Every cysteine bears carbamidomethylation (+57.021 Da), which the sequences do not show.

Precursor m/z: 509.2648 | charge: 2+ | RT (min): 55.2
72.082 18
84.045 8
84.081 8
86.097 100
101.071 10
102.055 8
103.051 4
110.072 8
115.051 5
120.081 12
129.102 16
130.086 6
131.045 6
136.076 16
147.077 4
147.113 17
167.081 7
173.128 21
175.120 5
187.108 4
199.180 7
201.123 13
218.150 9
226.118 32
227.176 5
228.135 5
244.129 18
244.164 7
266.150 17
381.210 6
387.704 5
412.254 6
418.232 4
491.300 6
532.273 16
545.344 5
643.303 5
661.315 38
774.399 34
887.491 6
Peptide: [Carbamyl]-SLLENAEAK, probability 99%
Mods: carbamylation on the N-terminus; Chemical formula: C42H72N12O17; Matched intensity: 70%; Backbone bonds with an ion: 7 of 8
Fragment annotation: immonium L/I = 86.097; y6 = 661.315; y7 = 774.399; b2-H2O = 226.118; b2 = 244.129; y1 = 147.113; y5 = 532.273; y1-H2O = 129.102; y2-NH3 = 201.123; y2 = 218.150; immonium E = 102.055; immonium K-NH3 = 84.081; immonium E-H2O = 84.045; internal LL-CO = 199.180; b1 = 131.045; y1-NH3 = 130.086; y8 = 887.491; y6-H2O = 643.303; internal LL = 227.176; y7 2+ = 387.704; y4 = 418.232; a1 = 103.051

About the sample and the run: The specimen is from Homo sapiens. Sample conditions: strain: U2OS; treatment: hydroxyurea; time: 2 h; extract: His10-SUMO-2 conjugate purification (denaturing). The proteins underwent trypsin digestion. Acquired with HCD fragmentation.